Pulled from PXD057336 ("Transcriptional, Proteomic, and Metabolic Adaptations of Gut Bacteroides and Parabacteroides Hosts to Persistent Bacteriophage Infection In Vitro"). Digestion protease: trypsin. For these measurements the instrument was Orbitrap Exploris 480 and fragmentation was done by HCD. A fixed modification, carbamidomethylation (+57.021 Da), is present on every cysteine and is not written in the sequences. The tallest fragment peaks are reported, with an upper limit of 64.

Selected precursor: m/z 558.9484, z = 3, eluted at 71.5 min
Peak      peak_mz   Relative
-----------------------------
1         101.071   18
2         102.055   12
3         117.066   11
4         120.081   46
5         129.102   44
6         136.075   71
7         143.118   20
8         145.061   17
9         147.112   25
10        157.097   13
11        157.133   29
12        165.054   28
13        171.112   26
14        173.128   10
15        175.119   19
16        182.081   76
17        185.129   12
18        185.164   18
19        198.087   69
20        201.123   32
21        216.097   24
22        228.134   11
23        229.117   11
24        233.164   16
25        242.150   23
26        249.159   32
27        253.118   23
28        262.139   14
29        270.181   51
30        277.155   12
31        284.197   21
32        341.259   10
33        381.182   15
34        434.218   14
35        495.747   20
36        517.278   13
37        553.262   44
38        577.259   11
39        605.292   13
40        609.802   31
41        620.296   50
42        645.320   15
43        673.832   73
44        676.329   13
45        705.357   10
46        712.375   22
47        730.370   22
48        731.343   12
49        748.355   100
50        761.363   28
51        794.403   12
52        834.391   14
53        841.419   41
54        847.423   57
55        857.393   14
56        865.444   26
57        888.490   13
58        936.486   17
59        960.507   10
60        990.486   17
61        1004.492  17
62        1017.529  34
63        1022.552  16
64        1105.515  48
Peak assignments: 147.11 [y1], 262.14 [y2], 577.26 [y4], 705.36 [y5], 834.39 [y6], 990.49 [y8], 495.75 [y8^2+], 1105.52 [y9], 553.26 [y9^2+], 609.80 [y10^2+], 645.32 [y11^2+], 673.83 [y12^2+], 730.37 [y13^2+], 145.06 [b2], 216.10 [b3], 129.10 [y1-H2O], 198.09 [b3-H2O], 117.07 [a2], 242.15 [internal-ALG], 102.06 [imm(E)]
Candidates, best first: {"GSALGALN[+0.9840]GVEKWEDK": "almost certain, 99%"}
Molecular formula: C73H115N19O26 | Precursor mass error: -1.6 ppm | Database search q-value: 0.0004 | Neutral mass: 1673.823 Da | Residues whose order the peaks leave open: G1-S2, G9-V10, W13-E14